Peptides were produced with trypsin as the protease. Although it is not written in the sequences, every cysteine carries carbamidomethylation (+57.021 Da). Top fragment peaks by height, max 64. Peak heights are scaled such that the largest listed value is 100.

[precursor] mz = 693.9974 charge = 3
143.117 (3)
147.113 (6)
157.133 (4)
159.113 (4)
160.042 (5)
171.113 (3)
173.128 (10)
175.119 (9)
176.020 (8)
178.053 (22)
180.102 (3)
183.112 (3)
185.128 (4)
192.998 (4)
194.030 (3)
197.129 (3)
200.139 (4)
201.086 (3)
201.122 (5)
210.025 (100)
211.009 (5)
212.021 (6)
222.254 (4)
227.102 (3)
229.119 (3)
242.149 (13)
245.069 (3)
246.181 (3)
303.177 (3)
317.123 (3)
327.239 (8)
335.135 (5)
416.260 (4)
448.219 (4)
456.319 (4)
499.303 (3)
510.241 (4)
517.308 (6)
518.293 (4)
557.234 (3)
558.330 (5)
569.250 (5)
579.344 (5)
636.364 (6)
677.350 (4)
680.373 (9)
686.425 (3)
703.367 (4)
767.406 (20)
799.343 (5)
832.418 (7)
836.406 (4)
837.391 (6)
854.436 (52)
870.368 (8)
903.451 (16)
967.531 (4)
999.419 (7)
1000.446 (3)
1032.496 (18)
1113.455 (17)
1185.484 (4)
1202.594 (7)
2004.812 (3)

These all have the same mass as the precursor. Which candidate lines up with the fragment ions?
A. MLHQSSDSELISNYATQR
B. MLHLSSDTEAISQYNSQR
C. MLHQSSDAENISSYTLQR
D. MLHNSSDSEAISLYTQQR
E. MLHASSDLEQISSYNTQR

The peptide is MLHQSSDAENISSYTLQR (C). The number of matched b and y ions is 4 for A, 2 for B, 14 for C, 2 for D and 2 for E.

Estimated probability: 99%
Identified fragments:
| m/z | ion |
|---|---|
| 175.119 | y1 |
| 303.177 | y2 |
| 416.260 | y3 |
| 499.303 | y4-H2O |
| 510.241 | b4 |
| 517.308 | y4 |
| 557.234 | b10²⁺ |
| 680.373 | y5 |
| 767.406 | y6 |
| 799.343 | b7 |
| 854.436 | y7 |
| 870.368 | b8 |
| 967.531 | y8 |
| 999.419 | b9 |
| 1113.455 | b10 |